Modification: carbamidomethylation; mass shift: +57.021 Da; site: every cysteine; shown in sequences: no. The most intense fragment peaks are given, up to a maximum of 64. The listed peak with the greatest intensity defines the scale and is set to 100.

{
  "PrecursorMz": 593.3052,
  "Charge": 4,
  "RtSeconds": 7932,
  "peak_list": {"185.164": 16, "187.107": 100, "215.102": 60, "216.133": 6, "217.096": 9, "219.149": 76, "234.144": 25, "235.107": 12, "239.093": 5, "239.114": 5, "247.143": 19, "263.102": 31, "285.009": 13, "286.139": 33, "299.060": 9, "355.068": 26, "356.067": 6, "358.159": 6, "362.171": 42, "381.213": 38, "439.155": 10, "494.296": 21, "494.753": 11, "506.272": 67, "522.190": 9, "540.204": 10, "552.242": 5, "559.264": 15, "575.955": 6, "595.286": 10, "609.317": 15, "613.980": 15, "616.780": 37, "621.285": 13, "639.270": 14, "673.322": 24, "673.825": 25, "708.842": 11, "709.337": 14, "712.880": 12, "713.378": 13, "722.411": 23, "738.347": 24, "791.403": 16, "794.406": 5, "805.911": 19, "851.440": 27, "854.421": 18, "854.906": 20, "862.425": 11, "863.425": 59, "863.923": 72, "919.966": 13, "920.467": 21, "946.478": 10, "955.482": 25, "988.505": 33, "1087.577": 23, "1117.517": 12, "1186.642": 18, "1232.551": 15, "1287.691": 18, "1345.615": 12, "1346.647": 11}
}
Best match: VFDVALN[+0.9840]GEHTVVHELDIFSK - 0.99
Modifications: deamidation on N7
Calculated monoisotopic mass: 2369.1903 Da
Precursor mass error: +0.6 ppm
Backbone bonds with an ion: 17 of 20
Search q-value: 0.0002
Observed mass: 2369.192 Da
Stretches of unproven order: V1-F2, G8-E9, S20-K21
Peaks accounted for: 187.107 is int DV-CO, 215.102 is int DV, 216.133 is y2-H2O, 217.096 is int FS-H2O, 219.149 is a2, 234.144 is y2, 235.107 is int FS, 239.114 is int HT, 247.143 is b2, 263.102 is int FD, 286.139 is int DVA, 358.159 is int ELD, 362.171 is b3, 381.213 is y3, 439.155 is int N[+0.9840]GEH, 494.296 is y4, 494.753 is y8++, 575.955 is y15+++, 609.317 is y5, 712.880 is y12++, 713.378 is y12++ isotope, 722.411 is y6, 805.911 is y14++, 851.440 is y7, 854.421 is y15-H2O++, 854.906 is y15-NH3++, 863.425 is y15++, 863.923 is y15++ isotope, 919.966 is y16++, 920.467 is y16++ isotope, 946.478 is y17-H2O++, 955.482 is y17++, 988.505 is y8, 1087.577 is y9, 1186.642 is y10, 1287.691 is y11

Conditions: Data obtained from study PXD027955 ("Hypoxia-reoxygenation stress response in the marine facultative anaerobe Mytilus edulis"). The sample comes from Mytilus edulis. Conditions of this sample: material: digestive gland mitochondria; extract: phosphoprotein enrichment; treatment: hypoxia-reoxygenation (10 min anoxia, 15 min reoxygenation). Proteolysis: trypsin. Tandem mass spectra were obtained on Q Exactive.